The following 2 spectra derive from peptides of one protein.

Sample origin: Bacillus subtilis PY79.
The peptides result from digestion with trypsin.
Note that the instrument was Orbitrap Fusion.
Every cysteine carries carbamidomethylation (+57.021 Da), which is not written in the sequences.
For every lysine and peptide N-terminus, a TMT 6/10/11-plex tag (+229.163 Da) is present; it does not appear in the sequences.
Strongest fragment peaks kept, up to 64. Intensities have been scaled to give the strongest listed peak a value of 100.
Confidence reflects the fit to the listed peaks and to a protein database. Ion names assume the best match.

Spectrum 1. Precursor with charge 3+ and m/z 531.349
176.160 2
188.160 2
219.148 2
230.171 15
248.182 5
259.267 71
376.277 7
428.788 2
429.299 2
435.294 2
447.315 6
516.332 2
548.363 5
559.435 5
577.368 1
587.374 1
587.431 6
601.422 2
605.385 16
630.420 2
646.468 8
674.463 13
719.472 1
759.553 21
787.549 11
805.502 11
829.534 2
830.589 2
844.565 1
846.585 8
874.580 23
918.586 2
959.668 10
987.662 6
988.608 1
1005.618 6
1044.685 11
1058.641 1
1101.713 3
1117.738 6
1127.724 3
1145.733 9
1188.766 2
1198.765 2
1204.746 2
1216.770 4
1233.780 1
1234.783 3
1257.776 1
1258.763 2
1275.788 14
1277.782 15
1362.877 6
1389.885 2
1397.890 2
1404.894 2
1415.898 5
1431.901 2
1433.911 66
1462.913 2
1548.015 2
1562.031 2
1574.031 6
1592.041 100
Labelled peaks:
1592.04	p
874.58	b4
759.55	a3
605.39	y4
230.17	cleaved tag
674.46	b2
805.50	y6
1044.69	b6
787.55	b3
959.67	a5
1145.73	b7
846.59	a4
646.47	a2
376.28	y1
447.32	y2
987.66	b5
1005.62	y8
587.43	b1
1117.74	a7
548.36	y3
559.44	a1
1216.77	b8
1127.72	b7-H2O
918.59	y7
1198.77	b8-H2O
428.79	b4-H2O++
587.37	y4-H2O
Plausible peptides: {"KSISLGTAK": "99%"}

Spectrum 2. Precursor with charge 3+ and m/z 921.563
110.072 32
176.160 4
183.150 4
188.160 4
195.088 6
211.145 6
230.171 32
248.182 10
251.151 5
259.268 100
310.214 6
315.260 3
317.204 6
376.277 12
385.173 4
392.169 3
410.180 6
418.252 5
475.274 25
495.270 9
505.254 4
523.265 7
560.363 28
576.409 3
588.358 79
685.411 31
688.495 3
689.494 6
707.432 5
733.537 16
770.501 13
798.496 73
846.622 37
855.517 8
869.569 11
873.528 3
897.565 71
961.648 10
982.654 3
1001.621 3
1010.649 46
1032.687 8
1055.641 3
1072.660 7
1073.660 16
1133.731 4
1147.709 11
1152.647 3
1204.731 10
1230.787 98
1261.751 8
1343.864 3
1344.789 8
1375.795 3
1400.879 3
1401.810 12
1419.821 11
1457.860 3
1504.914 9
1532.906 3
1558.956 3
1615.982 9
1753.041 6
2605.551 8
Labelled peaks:
1230.79	y7
588.36	b4
798.50	b6
897.57	b7
1010.65	b8
846.62	y3
110.07	imm H
230.17	cleaved tag
685.41	b5
560.36	a4
475.27	b3
733.54	y2
770.50	a6
1401.81	b13-H2O
376.28	y1
869.57	a7
1147.71	b9
1419.82	b13
1204.73	b10
961.65	y4
1504.91	a14
1615.98	y12
1261.75	b11
855.52	int(PTADIK)
1032.69	y5
1344.79	b12-H2O
317.20	b1
195.09	int(HG)
310.21	int(PLV)
1753.04	y13
211.15	int(LP)
418.25	b2
251.15	int(LH)
1133.73	y6
183.15	int(LP-CO)
385.17	int(PTAD)
1558.96	y11
1532.91	b14
1343.86	y8
982.65	a8
Plausible peptides: {"STGLPLVLHGGTGIPTADIKK": "99%"}

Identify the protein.
Probable fructose-bisphosphate aldolase (fbaA, P13243).

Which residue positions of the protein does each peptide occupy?
STGLPLVLHGGTGIPTADIKK (201-221), KSISLGTAK (221-229).

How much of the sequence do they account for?
Coverage = 29/285 residues = 10%.